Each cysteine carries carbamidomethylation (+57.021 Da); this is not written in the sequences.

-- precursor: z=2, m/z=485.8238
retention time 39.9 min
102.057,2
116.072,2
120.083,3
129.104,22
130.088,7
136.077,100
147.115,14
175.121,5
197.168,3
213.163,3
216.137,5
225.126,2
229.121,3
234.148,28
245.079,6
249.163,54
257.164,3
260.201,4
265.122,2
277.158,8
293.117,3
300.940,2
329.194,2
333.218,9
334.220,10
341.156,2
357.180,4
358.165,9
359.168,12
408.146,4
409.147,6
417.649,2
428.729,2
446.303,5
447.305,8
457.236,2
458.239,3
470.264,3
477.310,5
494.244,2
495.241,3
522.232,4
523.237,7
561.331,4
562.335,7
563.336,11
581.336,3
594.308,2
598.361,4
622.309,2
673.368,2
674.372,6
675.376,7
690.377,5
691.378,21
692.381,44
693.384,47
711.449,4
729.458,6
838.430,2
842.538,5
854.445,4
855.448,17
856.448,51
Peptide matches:
  KIENLIIK 90%
Modifications: none
Molecular formula: C45H83N11O12
Explained intensity: 12%
Measured neutral mass: 969.633 Da
Residues the ladder does not order: E3-L5
Ions assigned:
102.057,2 (E immonium)
116.072,2 (unknown)
120.083,3 (unknown)
129.104,22 (y1-H2O)
130.088,7 (y1-NH3)
136.077,100 (unknown)
147.115,14 (y1)
175.121,5 (unknown)
197.168,3 (unknown)
213.163,3 (unknown)
216.137,5 (unknown)
225.126,2 (unknown)
229.121,3 (unknown)
234.148,28 (unknown)
245.079,6 (unknown)
249.163,54 (unknown)
257.164,3 (unknown)
260.201,4 (y2)
265.122,2 (unknown)
277.158,8 (unknown)
293.117,3 (unknown)
300.940,2 (unknown)
329.194,2 (unknown)
333.218,9 (unknown)
334.220,10 (unknown)
341.156,2 (unknown)
357.180,4 (unknown)
358.165,9 (unknown)
359.168,12 (unknown)
408.146,4 (unknown)
409.147,6 (unknown)
417.649,2 (unknown)
428.729,2 (unknown)
446.303,5 (unknown)
447.305,8 (unknown)
457.236,2 (unknown)
458.239,3 (unknown)
470.264,3 (unknown)
477.310,5 (parent-NH3(2+))
494.244,2 (unknown)
495.241,3 (unknown)
522.232,4 (unknown)
523.237,7 (unknown)
561.331,4 (unknown)
562.335,7 (unknown)
563.336,11 (unknown)
581.336,3 (b5-NH3)
594.308,2 (unknown)
598.361,4 (b5)
622.309,2 (unknown)
673.368,2 (unknown)
674.372,6 (unknown)
675.376,7 (unknown)
690.377,5 (unknown)
691.378,21 (unknown)
692.381,44 (unknown)
693.384,47 (unknown)
711.449,4 (b6)
729.458,6 (y6)
838.430,2 (unknown)
842.538,5 (y7)
854.445,4 (unknown)
855.448,17 (unknown)
856.448,51 (unknown)

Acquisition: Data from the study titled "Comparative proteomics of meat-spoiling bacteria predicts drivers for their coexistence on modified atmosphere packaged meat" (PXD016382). Sample details: material: bacterial cells; medium: meat simulation medium; time: exponential growth phase. Enzymatic digestion was performed using trypsin. The instrument in this experiment was Q Exactive HF-X; ions were fragmented by HCD.